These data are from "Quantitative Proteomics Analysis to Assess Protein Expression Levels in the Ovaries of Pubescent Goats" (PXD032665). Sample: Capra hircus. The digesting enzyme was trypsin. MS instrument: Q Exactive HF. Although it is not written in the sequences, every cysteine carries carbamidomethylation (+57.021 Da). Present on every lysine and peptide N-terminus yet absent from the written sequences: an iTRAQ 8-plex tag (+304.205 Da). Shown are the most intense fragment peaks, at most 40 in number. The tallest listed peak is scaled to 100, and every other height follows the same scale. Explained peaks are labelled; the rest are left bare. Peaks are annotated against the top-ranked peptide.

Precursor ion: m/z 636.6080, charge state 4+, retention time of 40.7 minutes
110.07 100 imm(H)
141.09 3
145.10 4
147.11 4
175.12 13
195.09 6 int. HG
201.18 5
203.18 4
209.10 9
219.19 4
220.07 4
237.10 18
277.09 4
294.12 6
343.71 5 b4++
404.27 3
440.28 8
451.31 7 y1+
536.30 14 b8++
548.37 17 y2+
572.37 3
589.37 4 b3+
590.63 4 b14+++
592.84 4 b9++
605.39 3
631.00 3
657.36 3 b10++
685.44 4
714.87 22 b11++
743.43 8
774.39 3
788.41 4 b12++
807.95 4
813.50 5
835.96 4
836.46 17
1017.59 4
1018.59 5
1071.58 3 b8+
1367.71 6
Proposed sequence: RGAPPSSNIEDFHGLLPK - confident, 99%
Molecular formula: C100[13C]14H183N31[15N]2O32 | Explained intensity: 55% | Bonds covered: 10 of 17 | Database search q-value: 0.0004 | Protein match: Matrin-3 (MATR3, A0A8C2PFC6) | Organism: Capra hircus | Neutral mass: 2542.403 Da